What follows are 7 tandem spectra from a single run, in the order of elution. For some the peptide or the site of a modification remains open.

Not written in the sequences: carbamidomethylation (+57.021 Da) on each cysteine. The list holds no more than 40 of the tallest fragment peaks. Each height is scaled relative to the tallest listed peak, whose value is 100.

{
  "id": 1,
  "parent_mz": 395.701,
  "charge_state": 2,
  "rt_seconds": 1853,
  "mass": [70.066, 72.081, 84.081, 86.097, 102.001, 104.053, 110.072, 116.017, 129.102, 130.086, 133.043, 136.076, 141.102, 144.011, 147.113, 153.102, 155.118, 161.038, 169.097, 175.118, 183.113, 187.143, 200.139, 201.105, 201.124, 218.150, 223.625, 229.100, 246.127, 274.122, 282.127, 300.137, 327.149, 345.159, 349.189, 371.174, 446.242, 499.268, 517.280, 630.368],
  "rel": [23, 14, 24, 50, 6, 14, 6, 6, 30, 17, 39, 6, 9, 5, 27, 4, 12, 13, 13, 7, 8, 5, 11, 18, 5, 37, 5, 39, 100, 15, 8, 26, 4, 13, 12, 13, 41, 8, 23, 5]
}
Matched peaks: y1+ = 147.113, y2+ = 218.150, y3+ = 349.189, y4+ = 446.242, y4++ = 223.625, y5+ = 517.280, y6+ = 630.368, b2+ = 274.122, b3+ = 345.159, y1-H2O+ = 129.102, y1-NH3+ = 130.086, y2-H2O+ = 200.139, y2-NH3+ = 201.124, b3-H2O+ = 327.149, a1+ = 133.043, a2+ = 246.127, int(AP-CO) = 141.102, int(AP) = 169.097, int(PM-CO) = 201.105, int(PM) = 229.100, int(APM) = 300.137, int(APMA) = 371.174, Imm-P = 70.066, Imm-K-NH3 = 84.081, Imm-L/I = 86.097, Imm-M = 104.053
Possible peptides: {"CLAPMAK": "high, 99%"}
PTMs: only the fixed ones
Matched intensity: 85%

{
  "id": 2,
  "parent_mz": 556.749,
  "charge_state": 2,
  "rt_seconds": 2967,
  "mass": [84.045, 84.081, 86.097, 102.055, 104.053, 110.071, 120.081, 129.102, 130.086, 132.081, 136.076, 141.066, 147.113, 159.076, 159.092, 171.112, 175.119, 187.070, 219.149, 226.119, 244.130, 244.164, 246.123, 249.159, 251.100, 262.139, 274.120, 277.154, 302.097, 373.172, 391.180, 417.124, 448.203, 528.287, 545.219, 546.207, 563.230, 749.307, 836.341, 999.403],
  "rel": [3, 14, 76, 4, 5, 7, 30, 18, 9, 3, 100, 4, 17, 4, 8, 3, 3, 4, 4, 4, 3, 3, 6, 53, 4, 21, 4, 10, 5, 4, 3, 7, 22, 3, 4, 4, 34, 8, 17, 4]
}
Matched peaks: y1+ = 147.113, y2+ = 262.139, y3+ = 391.180, y4+ = 448.203, y5+ = 563.230, y6+ = 749.307, y7+ = 836.341, y8+ = 999.403, b2+ = 277.154, y1-H2O+ = 129.102, y1-NH3+ = 130.086, y2-H2O+ = 244.130, y3-H2O+ = 373.172, y5-H2O+ = 545.219, y5-NH3+ = 546.207, a2+ = 249.159, int(GE-CO) = 159.076, int(GE) = 187.070, int(SW-CO) = 246.123, int(YS) = 251.100, int(SW) = 274.120, int(N[+0.9840]GE) = 302.097, int(N[+0.9840]GED) = 417.124, Imm-E-H2O = 84.045, Imm-K-NH3 = 84.081, Imm-L/I = 86.097, Imm-E = 102.055, Imm-Y = 136.076, Imm-W = 159.092
Possible peptides: {"LYSWN[+0.9840]GEDK": "high, 99%"}
PTMs: deamidation on N5
Matched intensity: 87%

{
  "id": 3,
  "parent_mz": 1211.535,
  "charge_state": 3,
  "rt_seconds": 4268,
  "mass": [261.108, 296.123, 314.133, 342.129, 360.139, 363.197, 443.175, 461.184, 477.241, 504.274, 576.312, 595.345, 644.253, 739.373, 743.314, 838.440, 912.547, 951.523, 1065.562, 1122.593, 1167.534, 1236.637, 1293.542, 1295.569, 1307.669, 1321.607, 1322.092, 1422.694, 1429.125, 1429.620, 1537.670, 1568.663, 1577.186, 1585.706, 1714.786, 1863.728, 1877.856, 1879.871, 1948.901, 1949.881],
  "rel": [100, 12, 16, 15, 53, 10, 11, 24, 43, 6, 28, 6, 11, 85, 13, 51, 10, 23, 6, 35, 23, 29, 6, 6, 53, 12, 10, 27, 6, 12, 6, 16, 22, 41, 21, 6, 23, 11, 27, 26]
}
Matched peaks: y3+ = 363.197, y4+ = 477.241, y5+ = 576.312, y6+ = 739.373, y7+ = 838.440, y8+ = 951.523, y9+ = 1065.562, y10+ = 1122.593, y11+ = 1236.637, y12+ = 1307.669, y13+ = 1422.694, y15+ = 1714.786, y16+ = 1877.856, y17+ = 1948.901, y25++ = 1429.125, y28++ = 1585.706, b3+ = 360.139, b4+ = 461.184, y28-NH3++ = 1577.186, b3-H2O+ = 342.129, b4-H2O+ = 443.175, b28-H2O++ = 1568.663, int(PSE-H2O) = 296.123, int(PSE) = 314.133, int(PSESEN) = 644.253, y25++ isotope = 1429.620
Possible peptides: {"TEETPSESENVNNNHAYEYDANGNLVYVNTSR isolated at M+2": "fairly high, 95%"}
PTMs: none
Matched intensity: 74%

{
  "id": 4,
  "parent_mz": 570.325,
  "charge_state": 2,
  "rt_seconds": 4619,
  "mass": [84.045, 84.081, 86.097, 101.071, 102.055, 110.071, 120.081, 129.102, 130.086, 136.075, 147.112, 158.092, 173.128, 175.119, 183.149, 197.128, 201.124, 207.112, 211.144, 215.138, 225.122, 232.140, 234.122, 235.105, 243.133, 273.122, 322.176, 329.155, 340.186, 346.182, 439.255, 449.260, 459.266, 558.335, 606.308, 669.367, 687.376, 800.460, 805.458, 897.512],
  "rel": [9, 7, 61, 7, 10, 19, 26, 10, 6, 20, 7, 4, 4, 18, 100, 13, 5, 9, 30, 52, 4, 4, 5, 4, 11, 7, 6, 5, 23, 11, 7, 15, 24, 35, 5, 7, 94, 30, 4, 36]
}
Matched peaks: y1+ = 175.119, y2+ = 232.140, y3+ = 346.182, y4+ = 459.266, y5+ = 558.335, y6+ = 687.376, y7+ = 800.460, y8+ = 897.512, y8++ = 449.260, b2+ = 243.133, b3+ = 340.186, y1-NH3+ = 158.092, y3-NH3+ = 329.155, y6-H2O+ = 669.367, b2-H2O+ = 225.122, b3-H2O+ = 322.176, a1+ = 102.055, a2+ = 215.138, int(LP-CO) = 183.149, int(LP) = 211.144, int(PIEV) = 439.255, Imm-E-H2O = 84.045, Imm-L/I = 86.097
Possible peptides: {"ELPIEVINGR": "low, 40%", "ELPIEVLNGR": "low, 40%", "ELPLEVINGR": "very low, 20%"}

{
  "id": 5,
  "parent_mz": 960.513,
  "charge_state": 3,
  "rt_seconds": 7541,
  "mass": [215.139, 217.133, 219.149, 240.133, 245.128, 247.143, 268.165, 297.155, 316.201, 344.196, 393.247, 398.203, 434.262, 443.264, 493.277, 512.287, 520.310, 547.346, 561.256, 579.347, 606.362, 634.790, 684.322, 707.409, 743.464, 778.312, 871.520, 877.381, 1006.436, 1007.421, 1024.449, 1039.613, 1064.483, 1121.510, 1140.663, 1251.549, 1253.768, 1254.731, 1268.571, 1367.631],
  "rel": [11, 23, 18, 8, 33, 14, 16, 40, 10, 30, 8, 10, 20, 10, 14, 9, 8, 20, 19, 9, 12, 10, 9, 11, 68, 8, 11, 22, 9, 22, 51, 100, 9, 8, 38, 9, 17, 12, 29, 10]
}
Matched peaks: y4+ = 434.262, y5+ = 547.346, y7+ = 743.464, y8+ = 871.520, y10+ = 1039.613, y10++ = 520.310, y11+ = 1140.663, b2+ = 247.143, b8+ = 877.381, b9+ = 1024.449, b10+ = 1121.510, b11+ = 1268.571, b12+ = 1367.631, b9-H2O+ = 1006.436, b9-NH3+ = 1007.421, b11-NH3+ = 1251.549, a2+ = 219.149, int(IT) = 215.139, int(FP-CO) = 217.133, int(FP) = 245.128, int(PAQ) = 297.155, int(PFV) = 344.196, int(TPAQ) = 398.203, int(PFVV) = 443.264, int(PAQPV) = 493.277, int(PAQPVI) = 606.362
Possible peptides: {"VFGDWSNAFPFVVSAITPAQPVITSVK isolated at M+2": "high, 99%"}
PTMs: none
Matched intensity: 80%

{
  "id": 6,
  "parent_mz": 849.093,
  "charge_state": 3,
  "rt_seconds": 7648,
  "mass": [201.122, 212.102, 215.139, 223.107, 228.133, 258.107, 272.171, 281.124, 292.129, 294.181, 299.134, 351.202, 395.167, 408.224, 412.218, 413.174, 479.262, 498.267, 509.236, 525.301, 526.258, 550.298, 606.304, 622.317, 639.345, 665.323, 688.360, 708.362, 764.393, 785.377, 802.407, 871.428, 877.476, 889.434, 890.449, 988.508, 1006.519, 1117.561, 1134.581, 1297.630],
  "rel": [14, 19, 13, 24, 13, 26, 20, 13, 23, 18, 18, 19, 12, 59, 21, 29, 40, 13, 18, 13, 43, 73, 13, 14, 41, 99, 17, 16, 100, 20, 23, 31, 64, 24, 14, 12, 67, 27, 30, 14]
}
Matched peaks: y2+ = 294.181, y3+ = 351.202, y4+ = 408.224, y5+ = 479.262, y6+ = 550.298, y7+ = 665.323, y8+ = 764.393, y9+ = 877.476, y10+ = 1006.519, y11+ = 1134.581, y12+ = 1297.630, b2+ = 212.102, b3+ = 299.134, b4+ = 413.174, b5+ = 526.258, b6+ = 639.345, b7+ = 802.407, b8+ = 889.434, y10-H2O+ = 988.508, b3-H2O+ = 281.124, b4-H2O+ = 395.167, b5-NH3+ = 509.236, b6-NH3+ = 622.317, b7-NH3+ = 785.377, b8-H2O+ = 871.428, a5+ = 498.267, int(SI) = 201.122, int(NI) = 228.133, int(QE) = 258.107, int(YQ) = 292.129, int(PSNI) = 412.218, int(PSNIL) = 525.301, int(PSNILY) = 688.360
Possible peptides: {"NPSNILYSIGTSYQELVDAAGGFK isolated at M+1": "high, 99%"}
PTMs: none
Matched intensity: 89%

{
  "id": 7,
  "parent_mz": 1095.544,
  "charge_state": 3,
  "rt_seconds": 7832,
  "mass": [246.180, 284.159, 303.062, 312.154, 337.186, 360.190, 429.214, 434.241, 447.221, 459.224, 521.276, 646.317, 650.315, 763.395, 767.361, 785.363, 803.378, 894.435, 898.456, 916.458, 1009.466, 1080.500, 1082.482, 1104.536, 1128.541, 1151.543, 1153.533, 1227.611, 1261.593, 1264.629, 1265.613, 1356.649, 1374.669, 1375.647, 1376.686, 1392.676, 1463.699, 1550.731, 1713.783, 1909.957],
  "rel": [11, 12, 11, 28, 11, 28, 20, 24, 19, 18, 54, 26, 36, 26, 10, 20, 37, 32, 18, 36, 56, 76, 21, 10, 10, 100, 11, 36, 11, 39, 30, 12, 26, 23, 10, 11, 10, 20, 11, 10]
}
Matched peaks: y2+ = 246.180, y4+ = 434.241, y5+ = 521.276, y6+ = 650.315, y7+ = 763.395, y8+ = 894.435, y9+ = 1009.466, y10+ = 1080.500, y11+ = 1151.543, y12+ = 1264.629, y13+ = 1392.676, y14+ = 1463.699, y15+ = 1550.731, y18+ = 1909.957, b8+ = 803.378, b9+ = 916.458, b11+ = 1128.541, b12+ = 1227.611, b13+ = 1374.669, y3-NH3+ = 360.190, y13-NH3+ = 1375.647, y15-NH3++ = 767.361, b8-H2O+ = 785.363, b9-H2O+ = 898.456, b13-H2O+ = 1356.649, int(PDV) = 312.154, int(PVYS) = 447.221, int(PDVF) = 459.224, int(PVYSAQ) = 646.317
Possible peptides: {"LALTSSDDLPDVFPVYSAQLAADMIESGMVK isolated at M+1": "high, 99%"}
PTMs: none
Matched intensity: 84%

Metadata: The sample: organism: human gut metagenome; material: feces. Cleavage enzyme: trypsin. Tandem mass spectra were obtained on Q Exactive HF.